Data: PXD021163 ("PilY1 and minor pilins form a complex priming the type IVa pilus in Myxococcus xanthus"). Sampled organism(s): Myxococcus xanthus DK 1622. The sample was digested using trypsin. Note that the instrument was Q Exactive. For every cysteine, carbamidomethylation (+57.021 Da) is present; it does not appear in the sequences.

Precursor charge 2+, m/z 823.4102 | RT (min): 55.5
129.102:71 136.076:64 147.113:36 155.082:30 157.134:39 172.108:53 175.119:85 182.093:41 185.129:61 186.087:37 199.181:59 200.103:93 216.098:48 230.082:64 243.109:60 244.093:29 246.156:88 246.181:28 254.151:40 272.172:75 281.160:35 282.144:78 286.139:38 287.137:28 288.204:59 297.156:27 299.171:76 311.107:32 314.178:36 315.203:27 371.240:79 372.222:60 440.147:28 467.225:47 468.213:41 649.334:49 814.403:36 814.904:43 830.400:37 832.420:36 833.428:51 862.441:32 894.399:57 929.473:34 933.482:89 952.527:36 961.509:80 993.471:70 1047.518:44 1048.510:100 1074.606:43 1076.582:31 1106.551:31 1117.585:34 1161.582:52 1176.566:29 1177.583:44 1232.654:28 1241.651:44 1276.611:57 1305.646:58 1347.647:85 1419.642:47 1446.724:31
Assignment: QAVADIN[Deamidated]ANVYDVPR
Probability correct: 98%
PTMs: deamidation on N7
Formula: C71H112N20O25
Calculated mass: 1644.8107 Da
Bond coverage: 11 of 14
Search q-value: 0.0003
Source protein: Acetyltransferase, GNAT family (MXAN_4161, Q1D4T7)
Organism: Myxococcus xanthus
Measured neutral mass: 1644.806 Da
Annotated peaks: 175.119 = y1 +R | 272.172 = y2 +P | 371.240 = y3 +V | 649.334 = y5 +YD | 862.441 = y7 +NV | 933.482 = y8 +A | 1048.510 = y9 +N[Deamidated] | 1161.582 = y10 +I | 1276.611 = y11 +D | 1347.647 = y12 +A | 1446.724 = y13 +V | 200.103 = b2 +QA | 299.171 = b3 +V | 182.093 = b2-18 | 281.160 = b3-18 | 282.144 = b3-17 | 467.225 = b5-18 | 468.213 = b5-17 | 172.108 = a2 | 814.403 = prec-18^2 | 814.904 = prec-17^2 | 186.087 = internal-AN | 286.139 = internal-VAD | 136.076 = immonium Y